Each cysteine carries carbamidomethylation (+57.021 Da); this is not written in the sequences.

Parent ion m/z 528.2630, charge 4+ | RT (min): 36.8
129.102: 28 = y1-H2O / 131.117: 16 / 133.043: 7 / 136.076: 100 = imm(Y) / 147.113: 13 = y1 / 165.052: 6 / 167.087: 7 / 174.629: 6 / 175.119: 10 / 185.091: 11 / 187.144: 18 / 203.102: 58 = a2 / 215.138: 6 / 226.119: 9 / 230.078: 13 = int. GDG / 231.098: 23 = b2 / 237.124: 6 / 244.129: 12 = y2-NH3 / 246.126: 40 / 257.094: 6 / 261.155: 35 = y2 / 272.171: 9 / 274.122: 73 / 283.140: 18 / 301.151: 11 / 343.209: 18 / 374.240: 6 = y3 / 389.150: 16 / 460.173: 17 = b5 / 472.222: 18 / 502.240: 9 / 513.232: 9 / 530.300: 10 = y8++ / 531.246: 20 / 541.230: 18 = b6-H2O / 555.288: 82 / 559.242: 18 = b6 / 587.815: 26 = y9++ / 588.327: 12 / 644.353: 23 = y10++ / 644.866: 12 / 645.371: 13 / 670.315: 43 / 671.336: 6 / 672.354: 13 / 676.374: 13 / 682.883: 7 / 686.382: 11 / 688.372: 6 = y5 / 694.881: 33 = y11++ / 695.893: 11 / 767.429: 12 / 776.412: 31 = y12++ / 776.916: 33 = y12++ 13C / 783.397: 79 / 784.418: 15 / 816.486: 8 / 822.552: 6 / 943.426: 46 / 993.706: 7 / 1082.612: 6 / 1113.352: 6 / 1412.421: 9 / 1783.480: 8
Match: TEGDGVYTLN[Deamidated]DKKQWINK (0.90)
Mods: deamidation on N10 | Theoretical neutral mass: 2109.0378 Da

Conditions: The analysed material came from Homo sapiens. Enzyme used for proteolysis: trypsin. MS2 fragmentation method: HCD.